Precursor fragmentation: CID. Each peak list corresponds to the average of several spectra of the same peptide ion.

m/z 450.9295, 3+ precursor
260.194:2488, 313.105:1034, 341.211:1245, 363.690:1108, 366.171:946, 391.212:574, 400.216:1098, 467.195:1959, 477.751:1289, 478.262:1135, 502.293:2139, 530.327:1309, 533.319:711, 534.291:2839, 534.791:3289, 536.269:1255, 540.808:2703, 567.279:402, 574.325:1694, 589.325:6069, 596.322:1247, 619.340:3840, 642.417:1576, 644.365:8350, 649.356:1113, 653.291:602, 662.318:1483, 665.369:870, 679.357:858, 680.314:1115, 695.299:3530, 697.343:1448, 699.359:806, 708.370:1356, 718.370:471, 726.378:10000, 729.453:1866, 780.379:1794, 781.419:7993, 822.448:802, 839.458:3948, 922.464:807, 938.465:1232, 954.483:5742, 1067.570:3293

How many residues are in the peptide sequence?
Its length is 12 residues.

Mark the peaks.
260.19 y2+ +LK; 502.29 y4+ +NQ; 589.33 y5+ +S; 726.38 y6+ +H; 363.69 y6++; 839.46 y7+ +L; 954.48 y8+ +D; 477.75 y8++; 1067.57 y9+ +L; 534.29 y9++; 619.34 y11++ +GI; 708.37 y6-H2O+; 822.45 y7-NH3+; 366.17 internal-DLH; 467.20 internal-HSNQ; 534.79 y9++ isotope

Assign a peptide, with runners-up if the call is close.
{"LGILDLHSNQLK": "99%"}

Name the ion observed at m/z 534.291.
Ion y9++ is the peak at m/z 534.291: the last 9 residues (LDLHSNQLK), charge 2+.

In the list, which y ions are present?
y2, y4, y5, y6, y7, y8, y9 and y11.

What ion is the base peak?
The m/z 726.378 peak is y6+, meaning the last 6 residues (HSNQLK), charge 1+.